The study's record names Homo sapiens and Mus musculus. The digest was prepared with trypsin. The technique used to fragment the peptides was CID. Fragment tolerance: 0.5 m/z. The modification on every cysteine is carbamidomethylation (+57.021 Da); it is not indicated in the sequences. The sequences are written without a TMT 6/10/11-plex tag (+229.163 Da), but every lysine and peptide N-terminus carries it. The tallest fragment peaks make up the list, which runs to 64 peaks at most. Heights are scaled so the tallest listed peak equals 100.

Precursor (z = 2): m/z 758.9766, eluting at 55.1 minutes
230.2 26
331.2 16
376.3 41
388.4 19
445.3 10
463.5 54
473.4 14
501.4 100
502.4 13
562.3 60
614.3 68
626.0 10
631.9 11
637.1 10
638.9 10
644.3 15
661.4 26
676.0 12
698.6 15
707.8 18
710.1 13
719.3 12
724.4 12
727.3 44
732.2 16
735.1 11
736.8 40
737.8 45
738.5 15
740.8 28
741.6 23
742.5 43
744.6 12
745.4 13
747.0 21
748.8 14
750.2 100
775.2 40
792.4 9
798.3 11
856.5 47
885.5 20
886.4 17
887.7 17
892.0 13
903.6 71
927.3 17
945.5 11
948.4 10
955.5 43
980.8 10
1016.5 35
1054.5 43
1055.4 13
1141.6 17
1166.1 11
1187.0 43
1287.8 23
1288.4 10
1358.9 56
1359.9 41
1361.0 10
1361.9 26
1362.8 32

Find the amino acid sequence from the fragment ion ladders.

Precursor at m/z 758.9766 and 2+, hence neutral mass 1515.939 Da.

We read the y series from the C-terminus, starting from water plus a proton (19.018):
y1 376.3: +357.3 = K(+229.16)
y2 463.5: +87.2 = S
y3 562.3: +98.8 = V
y4 661.4: +99.1 = V
y5 775.2: +113.8 = N
y6 903.6: +128.4 = Q
y7 1016.5: +112.9 = L/I
y9 1187.0: +170.5 = perhaps A + V, or G + L/I (order unknown)
Interval from the last y ion to the full peptide (MH+): 329.9 = T with the terminal +229.16

Reading from the N-terminal end, the b series starts at a proton (1.007):
b1 331.2: +330.2 = T with the terminal +229.16
b3 501.4: +170.2 = perhaps A + V, or G + L/I (order unknown)
b4 614.3: +112.9 = L/I
b5 742.5: +128.2 = Q
b6 856.5: +114.0 = N
b7 955.5: +99.0 = V
b8 1054.5: +99.0 = V
b9 1141.6: +87.1 = S
From the last b ion up to MH+ less water: 357.3 = K(+229.16)

Reading, N- to C-terminus: T{170.2}LQNVVSK (unresolved stretches are given as masses). L = Leu or Ile.

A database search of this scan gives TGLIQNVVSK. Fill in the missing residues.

The gap of 170.2 is GL, calculated 170.106.
Whole peptide: calculated 1515.939 Da, measured 1515.939.

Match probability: 99%
Fragment assignments: b3 = 501.4, parent-H2O++ = 750.2, y6 = 903.6, b4 = 614.3, y3 = 562.3, y2 = 463.5, b6 = 856.5, b7 = 955.5, y9 = 1187.0, b5 = 742.5, b8 = 1054.5, y1 = 376.3, y5 = 775.2, y7 = 1016.5, y4 = 661.4, y6-H2O = 885.5, b2 or y5++ = 388.4, b9 = 1141.6, b1 = 331.2, a3 = 473.4, b3 M+1 = 502.4, b8 M+1 = 1055.4, b5-H2O = 724.4, y2-H2O = 445.3